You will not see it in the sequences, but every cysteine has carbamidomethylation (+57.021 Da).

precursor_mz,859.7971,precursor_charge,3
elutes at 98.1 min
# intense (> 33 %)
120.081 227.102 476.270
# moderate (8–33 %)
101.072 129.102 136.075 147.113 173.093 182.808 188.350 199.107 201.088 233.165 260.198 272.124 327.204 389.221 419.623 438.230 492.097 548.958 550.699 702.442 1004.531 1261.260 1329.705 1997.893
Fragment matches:
immonium Q 101.072
immonium F 120.081
y1-18 129.102
y1 147.113
a2 173.093
int. PE-28 199.107
b2 201.088
int. PE 227.102
y2 260.198
b3 272.124
int. AALA 327.204
int. FLQ 389.221
b5-18 438.230
y4 476.270
y6 702.442
y9 1004.531
y12 1329.705
Assignment: EAALAFLQFLGSPEVGNMLISELK
Match probability: 0.90
Molecular formula: C118H189N27O35S
Error: +5.2 ppm
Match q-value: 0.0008
Protein: Uncharacterized protein (HMPREF9195_01512, A0AA87NTU1)
Observed mass: 2576.369 Da
Order not fixed by the main ion series: E1-A2, L4-S12, P13-V15, G16-M18, S21-E22

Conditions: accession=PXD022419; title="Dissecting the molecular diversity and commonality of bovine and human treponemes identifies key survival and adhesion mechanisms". Experimental condition: material: cell pellet. enzyme=trypsin. Instrument = Q Exactive.